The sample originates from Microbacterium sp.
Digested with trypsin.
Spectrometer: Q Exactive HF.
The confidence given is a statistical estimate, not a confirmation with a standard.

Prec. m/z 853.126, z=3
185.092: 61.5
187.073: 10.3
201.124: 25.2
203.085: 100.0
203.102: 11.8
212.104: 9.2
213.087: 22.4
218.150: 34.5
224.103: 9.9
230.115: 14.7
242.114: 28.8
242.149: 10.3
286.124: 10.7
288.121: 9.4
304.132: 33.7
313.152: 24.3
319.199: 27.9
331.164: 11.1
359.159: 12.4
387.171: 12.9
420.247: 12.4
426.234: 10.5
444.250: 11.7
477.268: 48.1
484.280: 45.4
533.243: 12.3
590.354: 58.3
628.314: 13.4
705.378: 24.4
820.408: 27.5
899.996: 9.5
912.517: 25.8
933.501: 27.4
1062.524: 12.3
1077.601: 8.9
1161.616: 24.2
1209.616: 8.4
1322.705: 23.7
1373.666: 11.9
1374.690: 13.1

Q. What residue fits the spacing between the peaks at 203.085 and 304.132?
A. The gap amounts to 101.047; the matching residue is threonine (T) at residue mass 101.048.

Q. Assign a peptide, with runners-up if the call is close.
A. MATTGALIGLRVPDVEIDDIGTTAK
Match confidence: 99%

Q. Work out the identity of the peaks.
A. 185.092 (internal PD-28), 201.124 (y2-17), 203.085 (b2), 203.102 (internal TT), 212.104 (internal TGA-18), 213.087 (internal PD), 218.150 (y2), 230.115 (internal TGA), 242.149 (internal GAL), 286.124 (b3-18), 304.132 (b3), 319.199 (y3), 331.164 (internal ATTG), 387.171 (b4-18), 420.247 (y4), 477.268 (y5), 533.243 (b6), 590.354 (y6), 628.314 (b7-18), 705.378 (y7), 820.408 (y8), 899.996 (y17^2+), 933.501 (y9), 1062.524 (y10), 1161.616 (y11), 1373.666 (y13)

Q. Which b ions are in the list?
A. b2, b3 and b6.